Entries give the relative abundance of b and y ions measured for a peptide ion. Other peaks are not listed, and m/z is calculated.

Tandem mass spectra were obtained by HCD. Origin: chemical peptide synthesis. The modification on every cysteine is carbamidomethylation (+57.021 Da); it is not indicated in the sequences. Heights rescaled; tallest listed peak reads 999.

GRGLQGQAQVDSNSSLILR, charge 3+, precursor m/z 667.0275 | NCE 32
175.119 | 333 [y1]
285.161 | 24 [b6 2+]
288.203 | 344 [y2]
349.191 | 39 [b7 2+]
401.287 | 280 [y3]
498.273 | 99 [b10 2+]
512.294 | 94 [b5]
514.371 | 240 [y4]
555.786 | 173 [b11 2+]
569.315 | 57 [b6]
599.302 | 52 [b12 2+]
601.403 | 508 [y5]
656.324 | 62 [b13 2+]
688.435 | 627 [y6]
697.374 | 95 [b7]
699.840 | 41 [b14 2+]
802.478 | 466 [y7]
889.510 | 766 [y8]
995.538 | 121 [b10]
1004.537 | 999 [y9]
1110.565 | 88 [b11]

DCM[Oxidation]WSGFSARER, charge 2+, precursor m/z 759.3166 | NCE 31
175.119 | 512 [y1]
276.065 | 296 [b2]
304.162 | 84 [y2]
411.714 | 115 [y7 2+]
423.100 | 205 [b3]
455.230 | 79 [y8 2+]
548.270 | 134 [y9 2+]
609.180 | 50 [b4]
621.788 | 67 [y10 2+]
701.803 | 999 [y11 2+]
822.422 | 88 [y7]
909.454 | 147 [y8]
1095.533 | 76 [y9]
1343.514 | 53 [b11]

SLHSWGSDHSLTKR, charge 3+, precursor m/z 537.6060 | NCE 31
175.119 | 181 [y1]
201.123 | 85 [b2]
302.692 | 33 [y5 2+]
303.214 | 38 [y2]
338.182 | 298 [b3]
371.222 | 346 [y6 2+]
404.262 | 105 [y3]
425.214 | 90 [b4]
428.735 | 26 [y7 2+]
472.251 | 48 [y8 2+]
500.762 | 228 [y9 2+]
504.220 | 95 [b9 2+]
517.346 | 186 [y4]
547.736 | 54 [b10 2+]
593.802 | 309 [y10 2+]
604.378 | 432 [y5]
611.294 | 32 [b5]
637.318 | 999 [y11 2+]
668.315 | 17 [b6]
705.847 | 486 [y12 2+]
718.849 | 8 [b13 2+]
741.437 | 117 [y6]
762.389 | 13 [y13 2+]
856.464 | 24 [y7]
870.374 | 135 [b8]
943.496 | 23 [y8]
1000.517 | 104 [y9]
1186.596 | 37 [y10]
1273.628 | 15 [y11]

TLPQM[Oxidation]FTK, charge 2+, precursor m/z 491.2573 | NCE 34
147.113 | 196 [y1]
215.139 | 271 [b2]
248.160 | 89 [y2]
384.191 | 999 [y6 2+]
395.229 | 92 [y3]
542.264 | 216 [y4]
670.323 | 179 [y5]
767.376 | 748 [y6]

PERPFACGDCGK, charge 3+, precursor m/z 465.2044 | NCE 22
147.113 | 52 [y1]
192.106 | 15 [b3 2+]
204.134 | 33 [y2]
227.103 | 51 [b2]
268.610 | 23 [y5 2+]
314.166 | 140 [b5 2+]
348.626 | 211 [y6 2+]
349.685 | 344 [b6 2+]
364.165 | 303 [y3]
383.204 | 63 [b3]
384.144 | 41 [y7 2+]
429.700 | 270 [b7 2+]
479.192 | 45 [y4]
506.205 | 62 [y9 2+]
515.724 | 387 [b9 2+]
536.213 | 392 [y5]
584.255 | 384 [y10 2+]
595.740 | 40 [b10 2+]
624.250 | 53 [b11 2+]
627.325 | 91 [b5]
648.777 | 999 [y11 2+]
696.244 | 304 [y6]
698.362 | 216 [b6]
767.281 | 64 [y7]
858.393 | 15 [b7]
1011.402 | 14 [y9]
1030.441 | 22 [b9]

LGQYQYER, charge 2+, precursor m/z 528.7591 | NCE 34
171.113 | 386 [b2]
175.119 | 912 [y1]
298.145 | 293 [y4 2+]
299.171 | 253 [b3]
304.162 | 112 [y2]
467.225 | 472 [y3]
595.283 | 636 [y4]
758.347 | 999 [y5]
886.405 | 246 [y6]
943.427 | 895 [y7]

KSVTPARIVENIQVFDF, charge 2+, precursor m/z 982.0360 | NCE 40
166.086 | 491 [y1]
216.134 | 280 [b2]
281.113 | 607 [y2]
315.203 | 181 [b3]
416.250 | 232 [b4]
428.182 | 92 [y3]
476.801 | 93 [b9 2+]
541.322 | 185 [b10 2+]
584.340 | 106 [b6]
598.343 | 999 [b11 2+]
654.885 | 436 [b12 2+]
718.915 | 150 [b13 2+]
740.441 | 290 [b7]
853.525 | 183 [b8]
952.594 | 243 [b9]
1081.636 | 471 [b10]
1195.679 | 960 [b11]
1308.763 | 412 [b12]
1436.822 | 127 [b13]

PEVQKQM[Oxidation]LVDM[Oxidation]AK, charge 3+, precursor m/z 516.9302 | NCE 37
147.113 | 327 [y1]
218.150 | 207 [y2]
227.103 | 999 [b2]
326.171 | 205 [b3]
346.686 | 79 [y6 2+]
355.695 | 34 [b6 2+]
365.185 | 277 [y3]
420.204 | 24 [y7 2+]
429.213 | 67 [b7 2+]
454.230 | 181 [b4]
480.212 | 373 [y4]
485.755 | 39 [b8 2+]
548.280 | 118 [y9 2+]
579.281 | 361 [y5]
582.325 | 79 [b5]
592.803 | 71 [b10 2+]
612.310 | 78 [y10 2+]
661.844 | 74 [y11 2+]
692.365 | 260 [y6]
710.383 | 43 [b6]
726.365 | 57 [y12 2+]
970.503 | 15 [b8]
1095.554 | 79 [y9]

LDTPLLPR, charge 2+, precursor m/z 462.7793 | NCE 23
175.119 | 48 [y1]
229.118 | 514 [b2]
272.172 | 216 [y2]
298.200 | 607 [y5 2+]
330.166 | 387 [b3]
348.724 | 902 [y6 2+]
385.256 | 116 [y3]
406.237 | 61 [y7 2+]
427.219 | 16 [b4]
498.340 | 152 [y4]
540.303 | 40 [b5]
595.393 | 999 [y5]
653.387 | 23 [b6]
696.440 | 333 [y6]
811.467 | 153 [y7]

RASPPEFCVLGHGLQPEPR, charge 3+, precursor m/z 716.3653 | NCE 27
175.119 | 113 [y1]
255.145 | 73 [b5 2+]
272.172 | 999 [y2]
315.178 | 36 [b3]
393.201 | 96 [b7 2+]
467.249 | 364 [y8 2+]
473.216 | 144 [b8 2+]
495.759 | 182 [y9 2+]
498.267 | 337 [y4]
522.750 | 93 [b9 2+]
552.301 | 179 [y10 2+]
579.292 | 127 [b10 2+]
601.836 | 47 [y11 2+]
607.803 | 46 [b11 2+]
626.326 | 182 [y5]
638.326 | 222 [b6]
676.332 | 386 [b12 2+]
681.851 | 40 [y12 2+]
704.843 | 442 [b13 2+]
739.410 | 169 [y6]
755.385 | 97 [y13 2+]
761.385 | 277 [b14 2+]
785.394 | 214 [b7]
796.431 | 716 [y7]
825.414 | 696 [b15 2+]
868.433 | 45 [y15 2+]
873.941 | 45 [b16 2+]
916.959 | 86 [y16 2+]
933.490 | 196 [y8]
938.462 | 944 [b17 2+]
945.425 | 251 [b8]
960.475 | 63 [y17 2+]
990.512 | 660 [y9]
995.994 | 40 [y18 2+]
1044.493 | 299 [b9]
1103.596 | 280 [y10]
1157.577 | 227 [b10]
1202.664 | 66 [y11]
1214.599 | 412 [b11]